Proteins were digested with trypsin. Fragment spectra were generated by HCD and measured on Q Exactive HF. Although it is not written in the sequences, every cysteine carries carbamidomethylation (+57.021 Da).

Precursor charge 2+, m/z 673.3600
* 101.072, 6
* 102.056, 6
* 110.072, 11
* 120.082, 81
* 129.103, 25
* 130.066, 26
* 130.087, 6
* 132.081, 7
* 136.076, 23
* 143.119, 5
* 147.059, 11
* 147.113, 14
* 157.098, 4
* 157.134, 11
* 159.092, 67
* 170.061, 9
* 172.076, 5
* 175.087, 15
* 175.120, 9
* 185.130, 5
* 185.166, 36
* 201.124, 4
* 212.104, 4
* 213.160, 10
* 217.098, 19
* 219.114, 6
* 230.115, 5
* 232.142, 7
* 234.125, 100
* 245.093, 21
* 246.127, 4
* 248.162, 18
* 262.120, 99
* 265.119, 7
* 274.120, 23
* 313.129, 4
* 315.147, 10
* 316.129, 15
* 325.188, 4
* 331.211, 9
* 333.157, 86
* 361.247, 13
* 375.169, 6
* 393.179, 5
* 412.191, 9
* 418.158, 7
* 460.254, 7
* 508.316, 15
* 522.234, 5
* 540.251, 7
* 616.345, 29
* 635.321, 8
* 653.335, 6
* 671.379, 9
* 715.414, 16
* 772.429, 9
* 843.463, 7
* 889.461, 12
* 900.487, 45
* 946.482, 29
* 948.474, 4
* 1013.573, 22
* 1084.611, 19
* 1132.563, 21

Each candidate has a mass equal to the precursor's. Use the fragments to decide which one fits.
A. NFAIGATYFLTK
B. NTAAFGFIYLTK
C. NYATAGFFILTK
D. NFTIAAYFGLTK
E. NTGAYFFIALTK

A, peptide NFAIGATYFLTK.

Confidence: 0.99
Fragment annotation: imm. F at 120.082, y_1-H2O+ at 129.103, y_1-NH3+ at 130.087, imm. Y at 136.076, y_1+ at 147.113, int(AI-CO) at 157.134, int(AI) at 185.130, int(GAT-H2O) at 212.104, int(FA) at 219.114, int(GAT) at 230.115, a_2+ at 234.125, b_2-NH3+ at 245.093, y_2+ at 248.162, b_2+ at 262.120, int(TY) at 265.119, b_3-H2O+ at 315.147, b_3-NH3+ at 316.129, b_3+ at 333.157, y_3+ at 361.247, int(GATY) at 393.179, int(TYF) at 412.191, y_4+ at 508.316, y_11++ at 616.345, y_5+ at 671.379, y_6+ at 772.429, y_7+ at 843.463, y_8+ at 900.487, y_9+ at 1013.573, y_10+ at 1084.611